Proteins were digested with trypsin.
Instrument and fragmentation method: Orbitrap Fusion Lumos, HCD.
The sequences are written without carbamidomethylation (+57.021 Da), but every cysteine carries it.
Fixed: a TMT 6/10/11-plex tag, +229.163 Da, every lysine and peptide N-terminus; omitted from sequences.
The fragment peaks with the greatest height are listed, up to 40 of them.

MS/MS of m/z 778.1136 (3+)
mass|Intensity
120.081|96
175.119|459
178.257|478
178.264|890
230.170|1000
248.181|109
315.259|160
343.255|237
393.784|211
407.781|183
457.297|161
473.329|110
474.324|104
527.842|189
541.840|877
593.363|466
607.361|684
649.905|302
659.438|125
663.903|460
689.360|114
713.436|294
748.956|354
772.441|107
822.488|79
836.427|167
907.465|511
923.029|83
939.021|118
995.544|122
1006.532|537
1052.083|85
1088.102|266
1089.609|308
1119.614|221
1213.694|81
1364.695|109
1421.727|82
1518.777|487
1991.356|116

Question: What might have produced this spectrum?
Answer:
1. INKPGNMIVAFSNLAER (secure)

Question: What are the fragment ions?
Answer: {"y1": 175.119, "y6": 689.360, "y7": 836.427, "y8": 907.465, "y9": 1006.532, "y10": 1119.614, "y12": 1364.695, "y13": 1421.727, "y14": 1518.777, "y16++": 995.544, "b1": 343.255, "b2": 457.297, "b3++": 407.781, "b6++": 541.840, "b7++": 607.361, "b8++": 663.903, "b9++": 713.436, "b10++": 748.956, "b11++": 822.488, "b13++": 923.029, "a1": 315.259, "parent-NH3+++": 772.441, "Imm-F": 120.081, "cleaved tag": 230.170}

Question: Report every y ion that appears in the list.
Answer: y1, y6, y7, y8, y9, y10, y12, y13, y14 and y16.

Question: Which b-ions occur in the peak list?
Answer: b1, b2, b3, b6, b7, b8, b9, b10, b11 and b13.

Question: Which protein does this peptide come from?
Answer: Ubiquitin conjugation factor E4 (Ube4a, G3I5R8), residues 954 to 970.